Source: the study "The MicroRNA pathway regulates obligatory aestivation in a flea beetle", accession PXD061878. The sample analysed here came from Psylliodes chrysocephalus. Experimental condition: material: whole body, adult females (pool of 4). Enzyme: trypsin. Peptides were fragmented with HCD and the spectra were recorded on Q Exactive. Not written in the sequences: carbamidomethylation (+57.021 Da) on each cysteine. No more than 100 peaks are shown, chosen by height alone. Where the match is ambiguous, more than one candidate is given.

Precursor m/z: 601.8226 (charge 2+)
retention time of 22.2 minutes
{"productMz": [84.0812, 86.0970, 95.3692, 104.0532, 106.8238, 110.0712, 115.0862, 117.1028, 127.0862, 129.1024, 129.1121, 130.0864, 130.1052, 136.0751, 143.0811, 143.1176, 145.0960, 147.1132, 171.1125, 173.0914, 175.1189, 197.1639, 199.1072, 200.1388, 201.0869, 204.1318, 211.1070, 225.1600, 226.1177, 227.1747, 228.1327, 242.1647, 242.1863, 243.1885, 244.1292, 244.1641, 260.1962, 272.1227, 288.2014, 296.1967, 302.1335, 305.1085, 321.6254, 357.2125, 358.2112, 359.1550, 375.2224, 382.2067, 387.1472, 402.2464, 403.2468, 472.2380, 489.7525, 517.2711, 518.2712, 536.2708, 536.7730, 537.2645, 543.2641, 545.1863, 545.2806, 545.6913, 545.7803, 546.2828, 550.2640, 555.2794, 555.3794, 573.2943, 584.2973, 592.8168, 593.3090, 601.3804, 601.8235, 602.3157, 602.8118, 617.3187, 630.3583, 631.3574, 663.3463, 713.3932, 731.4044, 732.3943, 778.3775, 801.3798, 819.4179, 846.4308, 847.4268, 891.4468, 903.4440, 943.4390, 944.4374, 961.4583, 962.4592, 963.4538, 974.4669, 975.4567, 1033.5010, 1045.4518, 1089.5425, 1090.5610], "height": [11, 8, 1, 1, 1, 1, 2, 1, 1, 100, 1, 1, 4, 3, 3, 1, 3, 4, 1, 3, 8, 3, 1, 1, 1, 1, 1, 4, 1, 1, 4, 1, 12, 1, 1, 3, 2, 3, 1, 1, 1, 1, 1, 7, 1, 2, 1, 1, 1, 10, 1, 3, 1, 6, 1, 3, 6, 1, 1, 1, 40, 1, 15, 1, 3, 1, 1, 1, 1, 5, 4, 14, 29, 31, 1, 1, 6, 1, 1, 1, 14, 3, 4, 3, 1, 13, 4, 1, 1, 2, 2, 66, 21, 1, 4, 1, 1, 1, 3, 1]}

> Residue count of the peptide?
It contains 10 residues.

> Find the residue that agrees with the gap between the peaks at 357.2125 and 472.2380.
Difference 115.0255, in line with aspartate (D) (residue mass 115.0269).

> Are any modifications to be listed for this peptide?
No reportable modification.

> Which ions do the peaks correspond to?
mz,ion
175.12,y1 +R
288.20,y2 +L
402.25,y3 +N
517.27,y4 +D
630.36,y5 +L
731.40,y6 +T
846.43,y7 +D
961.46,y8 +D
1089.54,y9 +K
545.28,y9^2
242.19,b2 +LK
357.21,b3 +D
472.24,b4 +D
713.39,y6-H2O
943.44,y8-H2O
944.44,y8-NH3
536.27,y9-H2O^2
536.77,y9-NH3^2
225.16,b2-NH3
555.28,b5-H2O
592.82,p-H2O^2
593.31,p-NH3^2
601.82,p^2
200.14,internal-NL-CO
228.13,internal-NL
244.13,internal-KD
359.16,internal-KDD
84.08,immonium K-NH3
86.10,immonium L/I
129.11,immonium R
243.19,b2 M+1
403.25,y3 M+1
518.27,y4 M+1
545.78,y9^2 M+1
546.28,y9^2 M+2
631.36,y5 M+1
847.43,y7 M+1
962.46,y8 M+1

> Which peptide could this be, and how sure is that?
LKDDTLDNLR [0.99]

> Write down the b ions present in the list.
b2, b3 and b4.

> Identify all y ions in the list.
y1, y2, y3, y4, y5, y6, y7, y8 and y9.

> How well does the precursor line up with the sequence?
+0.3 ppm, based on a calculated m/z of 601.8224.